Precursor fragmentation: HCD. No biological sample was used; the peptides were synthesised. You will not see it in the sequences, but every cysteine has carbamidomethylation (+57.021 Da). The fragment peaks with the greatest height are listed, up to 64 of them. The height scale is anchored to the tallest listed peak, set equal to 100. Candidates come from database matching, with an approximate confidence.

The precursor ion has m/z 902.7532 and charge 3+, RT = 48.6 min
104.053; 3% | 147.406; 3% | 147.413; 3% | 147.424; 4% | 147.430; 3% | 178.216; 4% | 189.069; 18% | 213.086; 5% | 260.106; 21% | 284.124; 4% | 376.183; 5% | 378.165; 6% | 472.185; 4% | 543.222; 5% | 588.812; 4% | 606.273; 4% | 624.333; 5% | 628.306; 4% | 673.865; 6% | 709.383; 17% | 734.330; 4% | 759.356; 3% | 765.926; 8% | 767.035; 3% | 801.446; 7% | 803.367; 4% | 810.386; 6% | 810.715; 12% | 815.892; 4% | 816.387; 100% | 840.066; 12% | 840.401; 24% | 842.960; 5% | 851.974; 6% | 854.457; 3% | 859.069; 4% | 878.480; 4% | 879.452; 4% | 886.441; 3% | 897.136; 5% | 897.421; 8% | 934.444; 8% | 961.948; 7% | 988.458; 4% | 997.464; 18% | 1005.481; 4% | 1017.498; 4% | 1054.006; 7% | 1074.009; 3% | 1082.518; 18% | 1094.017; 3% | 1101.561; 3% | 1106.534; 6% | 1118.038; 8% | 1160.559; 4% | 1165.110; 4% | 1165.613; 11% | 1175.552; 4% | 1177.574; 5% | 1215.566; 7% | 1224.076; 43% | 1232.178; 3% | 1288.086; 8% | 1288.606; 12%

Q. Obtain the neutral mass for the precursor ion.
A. 2705.238 Da, calculated as (m/z − 1.00728) × 3.

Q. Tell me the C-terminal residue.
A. Asparagine (N)

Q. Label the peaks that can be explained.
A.
y22^3	816.387
y22^2	1224.076
y23^3 isotope	840.401
b3	260.106
b2	189.069
y19^2	1082.518
y17^2	997.464
y23^3	840.066
y20^2	1118.038
y15^2	897.421
y22-NH3^2	1215.566
y18^2	1054.006
y16^2	961.948
b6	543.222
b5	472.185
y7	803.367
y11^2	628.306
y17-H2O^2	988.458
y24^3	859.069
y21^2	1175.552
APD internal	284.124
y9	1017.498
y14^2	815.892
y13^2	759.356
M immonium	104.053
y19-NH3^2	1074.009

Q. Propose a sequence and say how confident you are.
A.
#1 MGAPDAGLAEYLFDTHTLGNENKQN, probability 0.99